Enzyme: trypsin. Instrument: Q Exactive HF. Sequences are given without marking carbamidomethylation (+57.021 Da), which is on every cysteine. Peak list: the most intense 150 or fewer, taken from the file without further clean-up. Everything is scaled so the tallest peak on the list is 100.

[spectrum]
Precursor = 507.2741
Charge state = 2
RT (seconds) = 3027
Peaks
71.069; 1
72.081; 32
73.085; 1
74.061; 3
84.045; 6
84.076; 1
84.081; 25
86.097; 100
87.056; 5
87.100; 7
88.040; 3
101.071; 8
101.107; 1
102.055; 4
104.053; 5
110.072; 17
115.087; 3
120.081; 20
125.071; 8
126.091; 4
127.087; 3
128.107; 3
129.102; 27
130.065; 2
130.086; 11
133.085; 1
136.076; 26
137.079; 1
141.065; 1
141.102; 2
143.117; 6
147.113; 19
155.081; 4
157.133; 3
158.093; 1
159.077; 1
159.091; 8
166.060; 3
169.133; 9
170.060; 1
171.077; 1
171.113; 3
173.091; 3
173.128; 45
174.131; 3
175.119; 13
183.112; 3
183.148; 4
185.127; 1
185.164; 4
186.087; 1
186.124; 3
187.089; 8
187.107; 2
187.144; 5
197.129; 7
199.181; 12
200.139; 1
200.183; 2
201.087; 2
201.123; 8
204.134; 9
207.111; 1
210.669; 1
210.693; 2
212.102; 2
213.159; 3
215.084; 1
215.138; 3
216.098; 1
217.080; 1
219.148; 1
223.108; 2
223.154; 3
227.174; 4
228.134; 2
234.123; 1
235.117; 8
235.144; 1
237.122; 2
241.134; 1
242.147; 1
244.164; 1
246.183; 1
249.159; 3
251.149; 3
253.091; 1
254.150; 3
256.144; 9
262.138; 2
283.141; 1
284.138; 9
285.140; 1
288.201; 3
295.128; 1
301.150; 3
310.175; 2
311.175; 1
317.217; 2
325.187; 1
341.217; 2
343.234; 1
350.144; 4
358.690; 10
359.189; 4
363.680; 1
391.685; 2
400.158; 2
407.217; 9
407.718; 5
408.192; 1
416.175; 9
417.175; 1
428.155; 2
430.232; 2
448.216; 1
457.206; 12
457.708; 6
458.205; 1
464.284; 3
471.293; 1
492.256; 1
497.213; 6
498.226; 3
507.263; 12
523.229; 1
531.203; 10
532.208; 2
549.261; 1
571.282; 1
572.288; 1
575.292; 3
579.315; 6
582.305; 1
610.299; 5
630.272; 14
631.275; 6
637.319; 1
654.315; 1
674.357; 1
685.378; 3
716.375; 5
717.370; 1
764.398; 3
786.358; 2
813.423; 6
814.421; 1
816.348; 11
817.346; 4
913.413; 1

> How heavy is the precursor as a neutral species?
By the relation M = (m/z − 1.00728) × 2, M is 1012.534 Da.

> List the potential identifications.
1. SIPHDFIGK (99%)

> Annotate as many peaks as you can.
147.11: y1
204.13: y2
317.22: y3
464.28: y4
579.32: y5
716.38: y6
358.69: y6²⁺
813.42: y7
407.22: y7²⁺
201.12: b2
129.10: y1-H2O
130.09: y1-NH3
186.12: y2-H2O
187.11: y2-NH3
183.11: b2-H2O
173.13: a2
350.14: PHD internal
400.16: HDF internal
497.21: PHDF internal
610.30: PHDFI internal
84.08: imm(K-NH3)
86.10: imm(L/I)
88.04: imm(D)
101.11: imm(K)
110.07: imm(H)
120.08: imm(F)
87.10: imm(L/I) M+1
174.13: a2 M+1
359.19: y6²⁺ M+1
407.72: y7²⁺ M+1
814.42: y7 M+1